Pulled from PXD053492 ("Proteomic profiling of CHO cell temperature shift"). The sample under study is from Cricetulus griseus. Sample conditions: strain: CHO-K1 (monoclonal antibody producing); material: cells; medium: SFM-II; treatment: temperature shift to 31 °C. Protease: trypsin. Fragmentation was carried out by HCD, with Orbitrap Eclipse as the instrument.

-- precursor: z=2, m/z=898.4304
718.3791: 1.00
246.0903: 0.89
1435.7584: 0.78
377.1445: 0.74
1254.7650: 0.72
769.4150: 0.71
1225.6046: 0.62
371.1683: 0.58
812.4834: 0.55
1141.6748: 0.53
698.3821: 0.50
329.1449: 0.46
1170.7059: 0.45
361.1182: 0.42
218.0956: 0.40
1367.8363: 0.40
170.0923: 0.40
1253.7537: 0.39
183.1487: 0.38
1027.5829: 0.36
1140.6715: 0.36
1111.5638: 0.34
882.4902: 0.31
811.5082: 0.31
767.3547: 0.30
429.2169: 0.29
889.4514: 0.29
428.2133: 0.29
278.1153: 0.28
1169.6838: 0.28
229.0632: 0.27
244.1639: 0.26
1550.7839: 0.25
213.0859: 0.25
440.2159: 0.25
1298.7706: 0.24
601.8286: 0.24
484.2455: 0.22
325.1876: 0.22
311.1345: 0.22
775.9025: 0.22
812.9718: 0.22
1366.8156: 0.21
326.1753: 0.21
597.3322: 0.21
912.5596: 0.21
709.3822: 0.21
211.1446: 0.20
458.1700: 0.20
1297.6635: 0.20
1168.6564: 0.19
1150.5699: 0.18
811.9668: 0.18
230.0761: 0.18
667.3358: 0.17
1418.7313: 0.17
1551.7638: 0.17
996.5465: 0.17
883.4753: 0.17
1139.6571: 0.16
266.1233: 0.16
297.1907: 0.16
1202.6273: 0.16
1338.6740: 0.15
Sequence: NMDPLNDNIATLLHQS (confidence 99%)
Modifications: none
Calculated mass: 1794.8570 Da
Precursor error: -6.0 ppm
Intensity explained: 43%
Neutral mass: 1794.846 Da
Specificity: one end was not made by the enzyme
Stretches of unproven order: N1-M2, H14-S16
Assignments: 371.17 y_3; 484.25 y_4; 597.33 y_5; 698.38 y_6; 769.42 y_7; 882.49 y_8; 996.55 y_9; 1111.56 y_10; 1225.60 y_11; 1435.76 y_13; 718.38 y_13^2; 1550.78 y_14; 775.90 y_14^2; 246.09 b_2; 361.12 b_3; 458.17 b_4; 1418.73 y_13-17; 709.38 y_13-18^2; 229.06 b_2-17; 218.10 a_2; 325.19 internal-PLN; 440.22 internal-DPLN; 667.34 internal-PLNDNI